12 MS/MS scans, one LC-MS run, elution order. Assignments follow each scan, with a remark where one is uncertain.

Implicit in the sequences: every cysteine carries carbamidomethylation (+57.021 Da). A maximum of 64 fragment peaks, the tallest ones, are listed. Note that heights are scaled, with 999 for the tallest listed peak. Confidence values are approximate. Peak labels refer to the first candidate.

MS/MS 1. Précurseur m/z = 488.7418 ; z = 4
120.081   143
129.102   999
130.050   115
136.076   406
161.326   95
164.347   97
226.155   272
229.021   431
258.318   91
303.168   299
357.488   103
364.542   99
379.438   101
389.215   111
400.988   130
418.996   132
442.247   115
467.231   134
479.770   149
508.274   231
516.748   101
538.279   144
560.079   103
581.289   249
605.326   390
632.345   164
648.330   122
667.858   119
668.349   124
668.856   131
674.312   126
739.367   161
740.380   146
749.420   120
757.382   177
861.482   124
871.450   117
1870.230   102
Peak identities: 136.08 = imm. Y, 303.17 = y5++, 389.22 = int(PKY), 467.23 = b8++, 508.27 = y4, 581.29 = b10++, 605.33 = y5, 674.31 = b12++
Shortlist:
1. KETKSEETLDEGPPKYT, probability 90%
Chemical formula: C84H134N20O33 | Cleavages seen: 4 of 16 | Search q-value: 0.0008 | Protein match: Peptidyl-prolyl cis-trans isomerase FKBP3 (FKBP3, Q00688)

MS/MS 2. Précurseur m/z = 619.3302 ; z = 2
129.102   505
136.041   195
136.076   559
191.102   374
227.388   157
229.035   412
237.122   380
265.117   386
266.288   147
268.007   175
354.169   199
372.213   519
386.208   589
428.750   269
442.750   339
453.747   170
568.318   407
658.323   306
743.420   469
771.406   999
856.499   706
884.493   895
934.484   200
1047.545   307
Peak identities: 136.08 = imm. Y, 191.10 = y2, 237.12 = int(YT-CO), 265.12 = int(YT), 354.17 = y3, 386.21 = b7++, 442.75 = b8++, 658.32 = b6, 771.41 = b7, 856.50 = a8, 884.49 = b8, 1047.55 = b9
Shortlist:
1. KRDGSNIIYTA, probability 90%
Chemical formula: C53H88N16O18 | Cleavages seen: 4 of 10 | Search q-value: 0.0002 | Protein match: DnaJ homolog subfamily B member 4 (DNAJB4, Q9UDY4)

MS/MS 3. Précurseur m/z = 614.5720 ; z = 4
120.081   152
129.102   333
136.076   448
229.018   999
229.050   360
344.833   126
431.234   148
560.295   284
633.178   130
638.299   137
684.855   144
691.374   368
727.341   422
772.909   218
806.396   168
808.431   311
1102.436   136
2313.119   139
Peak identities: 129.10 = b2++, 136.08 = imm. Y, 691.37 = b12++, 727.34 = y6, 772.91 = b13++, 808.43 = b14++
Shortlist:
1. KKLNIARNEQDAYAINSYTRS, probability 90%
Chemical formula: C105H171N33O35 | Cleavages seen: 5 of 20 | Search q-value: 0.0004 | Protein match: Acetyl-CoA acetyltransferase, mitochondrial (ACAT1, P24752)

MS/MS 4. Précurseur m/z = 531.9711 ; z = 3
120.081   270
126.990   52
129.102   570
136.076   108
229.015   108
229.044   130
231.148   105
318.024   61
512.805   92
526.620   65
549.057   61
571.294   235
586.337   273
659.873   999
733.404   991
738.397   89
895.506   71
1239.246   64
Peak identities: 120.08 = imm. F, 512.81 = y10++, 571.29 = y6, 586.34 = y11++, 659.87 = y12++, 733.40 = y13++
Shortlist:
1. KFFFIRAIPQGGRG, probability 90%
Chemical formula: C76H116N22O16 | Cleavages seen: 5 of 13 | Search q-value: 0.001 | Protein match: A-type potassium channel modulatory protein DPP6 (DPP6, P42658)

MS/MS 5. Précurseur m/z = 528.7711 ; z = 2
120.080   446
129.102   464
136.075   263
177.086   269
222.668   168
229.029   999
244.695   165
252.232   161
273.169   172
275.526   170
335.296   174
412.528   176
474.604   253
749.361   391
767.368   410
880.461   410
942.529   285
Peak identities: 120.08 = imm. F, 177.09 = y2, 749.36 = b7-H2O, 767.37 = b7, 880.46 = b8
Shortlist:
1. KGFFEGTIAS, probability 60%

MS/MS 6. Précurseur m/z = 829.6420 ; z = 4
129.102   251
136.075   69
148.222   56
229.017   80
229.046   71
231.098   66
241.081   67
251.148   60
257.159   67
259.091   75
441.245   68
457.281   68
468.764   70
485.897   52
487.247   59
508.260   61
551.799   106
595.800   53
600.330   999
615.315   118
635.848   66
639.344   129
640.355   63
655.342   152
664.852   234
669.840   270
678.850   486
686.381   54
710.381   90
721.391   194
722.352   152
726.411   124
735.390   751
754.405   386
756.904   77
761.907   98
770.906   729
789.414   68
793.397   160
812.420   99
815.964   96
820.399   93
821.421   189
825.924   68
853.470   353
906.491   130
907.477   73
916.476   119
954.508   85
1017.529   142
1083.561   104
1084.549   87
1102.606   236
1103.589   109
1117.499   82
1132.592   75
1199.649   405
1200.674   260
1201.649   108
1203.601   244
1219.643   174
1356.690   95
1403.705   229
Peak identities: 468.76 = b10-H2O++, 487.25 = b5, 551.80 = y10++, 600.33 = y11++, 635.85 = y12++, 655.34 = b7, 686.38 = y13++, 722.35 = y6, 726.41 = a8, 754.41 = b8, 793.40 = y7, 853.47 = b9, 906.49 = y8, 954.51 = b10, 1083.56 = b11, 1102.61 = y10, 1199.65 = y11
Shortlist:
1. KGTEAPAVVTEEEDDDEETAPPVIAPRPDHT, probability 90%
Chemical formula: C140H219N37O56 | Cleavages seen: 13 of 30 | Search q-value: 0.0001 | Protein match: Serine/threonine-protein kinase PAK 2 (PAK2, Q13177)
Probably mixed in: KQSIWTSTISSHLAT (2+, m/z 830.44): 257.16 = b2, 441.25 = y4, 916.48 = y9, 1132.59 = b10, 1203.60 = y11, 1356.69 = b12, 1403.71 = y13

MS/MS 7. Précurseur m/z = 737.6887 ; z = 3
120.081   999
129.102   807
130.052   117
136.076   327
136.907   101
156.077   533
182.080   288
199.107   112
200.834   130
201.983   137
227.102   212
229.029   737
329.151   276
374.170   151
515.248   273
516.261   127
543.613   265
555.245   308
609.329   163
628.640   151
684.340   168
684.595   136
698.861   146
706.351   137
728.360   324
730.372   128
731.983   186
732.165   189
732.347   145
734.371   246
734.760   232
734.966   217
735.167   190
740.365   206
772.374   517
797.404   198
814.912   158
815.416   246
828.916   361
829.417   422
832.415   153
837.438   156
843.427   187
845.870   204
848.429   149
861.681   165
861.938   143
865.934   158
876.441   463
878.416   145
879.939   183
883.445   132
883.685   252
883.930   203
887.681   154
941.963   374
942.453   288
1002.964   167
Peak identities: 120.08 = imm. F, 136.08 = imm. Y, 182.08 = y1, 329.15 = y2, 374.17 = int(PEF), 555.25 = y4, 698.86 = b12++, 772.37 = b13++, 828.92 = b14++, 829.42 = b14++ 13C, 941.96 = b16++
Shortlist:
1. KCLDAVVSTRHEM[Oxidation]LPEFY, probability 90%
Chemical formula: C97H151N25O30S2 | Cleavages seen: 5 of 17 | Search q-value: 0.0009 | Protein match: Cullin-associated NEDD8-dissociated protein 1 (CAND1, Q86VP6)

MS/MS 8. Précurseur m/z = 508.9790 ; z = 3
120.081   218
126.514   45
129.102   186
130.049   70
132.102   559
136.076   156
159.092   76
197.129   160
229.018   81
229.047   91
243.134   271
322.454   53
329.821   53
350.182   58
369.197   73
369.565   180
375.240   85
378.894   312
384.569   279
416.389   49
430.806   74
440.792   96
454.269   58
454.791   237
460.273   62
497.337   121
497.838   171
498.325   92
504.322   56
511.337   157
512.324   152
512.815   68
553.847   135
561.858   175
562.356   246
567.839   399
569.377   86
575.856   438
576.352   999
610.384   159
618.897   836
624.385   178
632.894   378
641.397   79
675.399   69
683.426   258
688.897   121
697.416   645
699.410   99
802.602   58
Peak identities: 132.10 = y1, 243.13 = y2-H2O, 511.34 = int(IRQL), 512.32 = b8++, 567.84 = b9-NH3++, 575.86 = y9-H2O++, 576.35 = b9++, 624.39 = b10-NH3++, 632.89 = b10++, 641.40 = y10++, 688.90 = b11-NH3++, 697.42 = b11++
Shortlist:
1. KDIRIRQLQLEL, probability 90%
Chemical formula: C67H121N21O19 | Cleavages seen: 5 of 11 | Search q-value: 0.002 | Protein match: Coronin-2B (CORO2B, Q9UQ03)

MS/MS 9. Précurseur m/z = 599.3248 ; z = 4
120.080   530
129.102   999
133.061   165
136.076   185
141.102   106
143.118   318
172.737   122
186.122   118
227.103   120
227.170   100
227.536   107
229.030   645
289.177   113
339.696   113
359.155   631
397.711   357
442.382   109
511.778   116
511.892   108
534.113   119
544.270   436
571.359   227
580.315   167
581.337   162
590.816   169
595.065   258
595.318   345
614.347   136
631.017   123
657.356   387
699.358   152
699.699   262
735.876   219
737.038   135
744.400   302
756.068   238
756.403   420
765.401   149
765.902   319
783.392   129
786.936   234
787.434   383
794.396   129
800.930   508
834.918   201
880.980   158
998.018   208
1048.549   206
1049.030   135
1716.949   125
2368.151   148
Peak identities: 120.08 = imm. F, 133.06 = y1, 141.10 = b3-H2O++, 186.12 = b2, 227.10 = int(PE), 359.16 = y3, 397.71 = y7++, 544.27 = y5, 595.07 = parent-NH3++++, 595.32 = parent-NH3++++ 13C, 657.36 = y6, 699.36 = y19+++, 699.70 = y19+++ 13C, 735.88 = b14-NH3++, 744.40 = b14++, 756.07 = y21+++, 756.40 = y21+++ 13C, 800.93 = b15++, 880.98 = y16++, 998.02 = y18++, 1048.55 = y19++
Shortlist:
1. KGITSFLVDRDTPGLHIGKPEN, probability 99%
Chemical formula: C106H172N30O33 | Cleavages seen: 11 of 21 | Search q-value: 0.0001 | Protein match: Short/branched chain specific acyl-CoA dehydrogenase, mitochondrial (ACADSB, P45954)

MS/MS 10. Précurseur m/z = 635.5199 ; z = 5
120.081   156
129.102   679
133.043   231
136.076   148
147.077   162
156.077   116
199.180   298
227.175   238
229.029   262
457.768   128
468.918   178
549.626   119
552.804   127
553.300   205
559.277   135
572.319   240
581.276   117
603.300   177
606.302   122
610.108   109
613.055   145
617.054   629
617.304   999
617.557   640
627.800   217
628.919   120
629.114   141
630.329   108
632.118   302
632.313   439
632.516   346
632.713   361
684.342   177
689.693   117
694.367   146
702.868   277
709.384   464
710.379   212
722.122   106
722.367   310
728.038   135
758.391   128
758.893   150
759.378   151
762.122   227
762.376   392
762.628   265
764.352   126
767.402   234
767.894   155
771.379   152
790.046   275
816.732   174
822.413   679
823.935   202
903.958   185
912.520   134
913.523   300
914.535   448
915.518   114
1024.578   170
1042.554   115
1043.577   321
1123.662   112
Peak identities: 120.08 = imm. F, 133.04 = imm. C(cam), 468.92 = y11+++, 549.63 = y13+++, 552.80 = y8++, 572.32 = b5, 627.80 = b11++, 632.12 = parent-NH3^5, 632.31 = parent-NH3^5 13C, 632.52 = parent-NH3^5 13C2, 632.71 = parent-NH3^5 13C3, 684.34 = b12++, 689.69 = y16+++, 694.37 = y11-NH3++, 702.87 = y11++, 709.38 = b6, 728.04 = y17+++, 758.39 = y12-H2O++, 758.89 = y12-NH3++, 764.35 = b13++, 767.40 = y12++, 790.05 = y19+++, 822.41 = y20+++, 823.94 = y13++, 903.96 = y14++
Shortlist:
1. KCGILHPGEDFLCLEGKDFNRRIRNE, probability 90%
Chemical formula: C136H217N43O41S2 | Cleavages seen: 11 of 25 | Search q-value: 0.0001 | Protein match: Plasma membrane calcium-transporting ATPase 1 (ATP2B1, P20020)

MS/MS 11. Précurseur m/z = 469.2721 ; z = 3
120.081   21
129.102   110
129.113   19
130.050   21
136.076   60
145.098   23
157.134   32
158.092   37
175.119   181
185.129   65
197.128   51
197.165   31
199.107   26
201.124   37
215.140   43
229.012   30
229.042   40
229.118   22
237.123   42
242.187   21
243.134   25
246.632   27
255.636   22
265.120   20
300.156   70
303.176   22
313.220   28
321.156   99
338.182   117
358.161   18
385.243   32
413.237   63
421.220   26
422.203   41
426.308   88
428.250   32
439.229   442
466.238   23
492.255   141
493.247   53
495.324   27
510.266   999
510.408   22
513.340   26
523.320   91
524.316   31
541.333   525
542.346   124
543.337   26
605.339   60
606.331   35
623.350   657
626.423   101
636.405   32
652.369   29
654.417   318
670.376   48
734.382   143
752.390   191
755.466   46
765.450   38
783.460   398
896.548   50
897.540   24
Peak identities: 129.11 = imm. R, 136.08 = imm. Y, 157.13 = int(LA-CO), 158.09 = y1-NH3, 175.12 = y1, 185.13 = int(LA), 201.12 = int(LD-CO), 215.14 = int(IE-CO), 229.12 = int(LD), 237.12 = int(TY-CO), 242.19 = b2, 243.13 = int(IE), 246.63 = y4-H2O++, 255.64 = y4++, 265.12 = int(TY), 300.16 = int(ALD), 303.18 = y5-H2O++, 313.22 = b3, 321.16 = y2-NH3, 338.18 = y2, 358.16 = int(DIE), 413.24 = int(LALD), 421.22 = y3-H2O, 422.20 = y3-NH3, 426.31 = b4, 439.23 = y3, 492.26 = y4-H2O, 510.27 = y4, 513.34 = a5, 523.32 = b5-H2O, 541.33 = b5, 605.34 = y5-H2O, 623.35 = y5, 626.42 = a6, 636.41 = b6-H2O, 654.42 = b6, 734.38 = y6-H2O, 752.39 = y6, 755.47 = a7, 765.45 = b7-H2O, 783.46 = b7, 896.55 = b8
Shortlist:
1. KLALDIEIATYR, probability 60%
2. KLALDLEIATYR, probability 40%
I/L variants: identical fragment masses.

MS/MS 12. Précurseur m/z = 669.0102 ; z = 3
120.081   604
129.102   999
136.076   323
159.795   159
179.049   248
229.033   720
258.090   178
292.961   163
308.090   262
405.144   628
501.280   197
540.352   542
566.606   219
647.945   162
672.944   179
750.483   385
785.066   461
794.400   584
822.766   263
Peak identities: 136.08 = imm. Y, 308.09 = y2, 405.14 = y3, 540.35 = b6, 750.48 = b8
Shortlist:
1. KAIGAVPLIQGEYM[Oxidation]IPCE, probability 60%

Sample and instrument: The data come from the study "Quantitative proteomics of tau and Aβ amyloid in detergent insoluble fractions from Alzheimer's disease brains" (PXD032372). The material is from Homo sapiens. Sarkosyl-insoluble pellets from frontal cortex of Alzheimer's disease brains were analysed by quantitative proteomics to measure amyloid-beta and tau peptides and their modifications. All runs are from AD brains; there is no control group. Recorded for this sample: material: frontal cortex; clinical group: Alzheimer's disease. Enzyme used for proteolysis: Lys-N. Instrument: Orbitrap Eclipse, HCD.